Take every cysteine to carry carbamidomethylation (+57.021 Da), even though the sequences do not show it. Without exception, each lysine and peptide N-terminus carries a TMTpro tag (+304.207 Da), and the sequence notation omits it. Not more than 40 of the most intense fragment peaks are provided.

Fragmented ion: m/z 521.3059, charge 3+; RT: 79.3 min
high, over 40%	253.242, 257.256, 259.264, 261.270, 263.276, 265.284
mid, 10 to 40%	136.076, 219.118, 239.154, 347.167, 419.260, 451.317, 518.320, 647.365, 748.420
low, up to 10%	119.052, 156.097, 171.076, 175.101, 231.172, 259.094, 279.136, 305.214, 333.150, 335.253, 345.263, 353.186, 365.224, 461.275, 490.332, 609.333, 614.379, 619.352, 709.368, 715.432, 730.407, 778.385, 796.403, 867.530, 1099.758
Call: NVETVTYK, firm
Formula: C58[13C]14H118N12[15N]4O21
Calculated mass: 1560.9009 Da
Mass error: -3.2 ppm
Backbone bonds with an ion: 7 of 7
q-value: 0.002
Measured neutral mass: 1560.896 Da
Cleavage: one end was not made by the enzyme
Order not shown by the fragments: none
Fragment matches:
136.076,immonium Y
305.214,cleaved tag
419.260,b1
451.317,y1
490.332,a2
518.320,b2
614.379,y2
647.365,b3
715.432,y3
730.407,b4-H2O
748.420,b4

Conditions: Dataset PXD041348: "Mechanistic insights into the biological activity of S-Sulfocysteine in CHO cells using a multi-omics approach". Source organism: Cricetulus griseus. Sample conditions: run type: fraction series; strain: CHO-K1 GS; material: cells; extract: tryptic peptides, high pH reversed-phase fraction; fraction: fraction 2. The proteins had been digested by trypsin. For these measurements the instrument was timsTOF Pro.